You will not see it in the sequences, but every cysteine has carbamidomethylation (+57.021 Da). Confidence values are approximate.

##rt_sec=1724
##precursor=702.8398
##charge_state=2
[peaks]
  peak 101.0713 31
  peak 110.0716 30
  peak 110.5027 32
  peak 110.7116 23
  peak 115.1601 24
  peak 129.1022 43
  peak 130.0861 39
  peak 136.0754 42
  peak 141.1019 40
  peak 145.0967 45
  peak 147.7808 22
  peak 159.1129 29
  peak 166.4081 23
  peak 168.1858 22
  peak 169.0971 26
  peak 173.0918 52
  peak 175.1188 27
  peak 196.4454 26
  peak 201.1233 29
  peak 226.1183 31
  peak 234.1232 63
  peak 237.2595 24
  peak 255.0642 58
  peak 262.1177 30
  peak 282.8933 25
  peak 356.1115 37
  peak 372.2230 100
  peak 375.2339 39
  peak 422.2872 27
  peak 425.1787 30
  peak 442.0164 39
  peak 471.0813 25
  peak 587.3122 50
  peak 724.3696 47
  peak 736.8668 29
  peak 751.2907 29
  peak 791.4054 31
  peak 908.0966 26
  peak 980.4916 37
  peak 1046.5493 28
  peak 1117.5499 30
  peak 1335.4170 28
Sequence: NFYQQHPDVTR
Certainty: very high
Modified residues: none
Matched intensity: 29%
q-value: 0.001
Observed mass: 1403.665 Da
Annotation: 175.1188 y1 +R, 375.2339 y3 +VT, 587.3122 y5 +PD, 724.3696 y6 +H, 980.4916 y8 +QQ, 262.1177 b2 +NF, 425.1787 b3 +Y, 234.1232 a2, 101.0713 imm Q, 110.0716 imm H, 136.0754 imm Y

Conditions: Species: Sparus aurata. Experimental condition: material: skin mucus; treatment: hypoxia. Proteins were cut into peptides with trypsin. What were the spectra measured on? Q Exactive.